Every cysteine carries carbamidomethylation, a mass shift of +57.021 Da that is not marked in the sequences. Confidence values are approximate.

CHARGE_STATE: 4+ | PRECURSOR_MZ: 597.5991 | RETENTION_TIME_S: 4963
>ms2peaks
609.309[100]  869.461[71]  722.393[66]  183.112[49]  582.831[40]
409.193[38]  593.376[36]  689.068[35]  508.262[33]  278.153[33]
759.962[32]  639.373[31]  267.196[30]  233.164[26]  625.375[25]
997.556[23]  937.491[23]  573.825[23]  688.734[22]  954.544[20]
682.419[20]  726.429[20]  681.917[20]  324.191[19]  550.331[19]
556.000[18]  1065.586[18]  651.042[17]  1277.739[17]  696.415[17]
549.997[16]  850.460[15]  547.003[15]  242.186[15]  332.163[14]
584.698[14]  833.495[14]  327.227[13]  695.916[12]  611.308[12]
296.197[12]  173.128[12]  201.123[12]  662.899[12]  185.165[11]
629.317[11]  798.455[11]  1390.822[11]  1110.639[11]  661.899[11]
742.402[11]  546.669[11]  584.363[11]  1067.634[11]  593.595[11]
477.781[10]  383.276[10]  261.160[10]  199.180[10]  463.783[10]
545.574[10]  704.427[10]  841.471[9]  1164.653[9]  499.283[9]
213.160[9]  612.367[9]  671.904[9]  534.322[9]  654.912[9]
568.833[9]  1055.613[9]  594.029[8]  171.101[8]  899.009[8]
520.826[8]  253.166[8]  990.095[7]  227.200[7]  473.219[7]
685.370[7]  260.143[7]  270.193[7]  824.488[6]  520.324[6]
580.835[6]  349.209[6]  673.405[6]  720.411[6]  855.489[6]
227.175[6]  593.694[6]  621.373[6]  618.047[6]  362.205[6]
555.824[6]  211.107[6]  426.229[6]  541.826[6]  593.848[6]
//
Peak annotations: 278.153: y2, 409.193: y3, 508.262: y4, 609.309: y5, 722.393: y6, 869.461: y7, 997.556: y8, 499.283: y8^2+, 1110.639: y9, 555.824: y9^2+, 612.367: y10^2+, 661.899: y11^2+, 651.042: y16^3+, 688.734: y17^3+, 726.429: y18^3+, 211.107: b2, 324.191: b3, 593.376: b5, 850.460: b7, 937.491: b8, 1065.586: b9, 1164.653: b10, 582.831: b10^2+, 1277.739: b11, 639.373: b11^2+, 1390.822: b12, 695.916: b12^2+, 759.962: b13^2+, 833.495: b14^2+, 556.000: b14^3+, 593.694: b15^3+, 990.095: b17^2+, 1055.613: b18^2+, 260.143: y2-H2O, 426.229: y7-H2O^2+, 673.405: b6-NH3, 573.825: b10-H2O^2+, 824.488: b14-H2O^2+, 183.112: a2, 296.197: a3, 173.128: internal-TV-CO, 185.165: internal-VL-CO, 199.180: internal-LL-CO, 201.123: internal-TV, 213.160: internal-VL, 227.175: internal-LL, 233.164: internal-FL-CO, 242.186: internal-IK, 261.160: internal-FL, 270.193: internal-LR, 332.163: internal-TVM, 362.205: internal-FLT, 383.276: internal-LLR, 473.219: internal-PCSK, 685.370: internal-PCSKVI, 594.029: b15^3+ 13C, 689.068: y17^3+ 13C, 696.415: b12^2+ 13C
Call: (-17.03)-QVLLRPCSKVIIKFLTVMMK
Confidence in the match: 99%
Mods: cyclisation to pyroglutamate on the N-terminus
Calculated monoisotopic mass: 2386.3667 Da
Mass error: +0.3 ppm
Intensity explained: 70%
Bond coverage: 16 of 19
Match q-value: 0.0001
Stretches of unproven order: Q1-V2, P6-C7, M19-K20

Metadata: Biological source: Drosophila melanogaster. Sample details: material: ovary; genotype: transgenic Zucchini-TurboID; treatment: bait: Zucchini-TurboID; extract: streptavidin-enriched biotinylated peptides. Peptides were produced with trypsin as the protease. Fragmentation was carried out by HCD, with Orbitrap Eclipse as the instrument.